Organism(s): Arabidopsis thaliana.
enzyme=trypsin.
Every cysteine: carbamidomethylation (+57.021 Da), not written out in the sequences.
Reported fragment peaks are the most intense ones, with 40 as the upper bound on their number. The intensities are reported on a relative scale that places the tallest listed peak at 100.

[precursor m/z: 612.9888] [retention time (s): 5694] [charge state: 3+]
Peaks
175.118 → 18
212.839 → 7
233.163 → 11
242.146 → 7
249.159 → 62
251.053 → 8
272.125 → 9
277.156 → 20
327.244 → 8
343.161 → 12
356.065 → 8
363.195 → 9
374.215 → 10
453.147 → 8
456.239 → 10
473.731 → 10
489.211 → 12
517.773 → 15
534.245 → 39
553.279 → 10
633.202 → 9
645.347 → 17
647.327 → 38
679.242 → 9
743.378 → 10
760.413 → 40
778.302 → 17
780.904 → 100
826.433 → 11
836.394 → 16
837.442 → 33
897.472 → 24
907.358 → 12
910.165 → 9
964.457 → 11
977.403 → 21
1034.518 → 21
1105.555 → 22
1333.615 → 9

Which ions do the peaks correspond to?
mz,ion
175.12,y1
363.20,y6^2
826.43,y7
897.47,y8
1034.52,y9
517.77,y9^2
1105.56,y10
553.28,y10^2
645.35,y12^2
780.90,y15^2
837.44,y16^2
277.16,b2
743.38,y14-18^2
249.16,a2
272.13,GDV internal
343.16,GDVA internal

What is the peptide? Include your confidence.
- YLGDVAIAHATGAVWHR, 0.99

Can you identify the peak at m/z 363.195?
Peak at m/z 363.195, assigned y6^2: the last 6 residues (GAVWHR), charge 2+.

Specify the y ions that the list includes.
y1, y6, y7, y8, y9, y10, y12, y15 and y16.

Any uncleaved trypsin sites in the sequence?
There are none.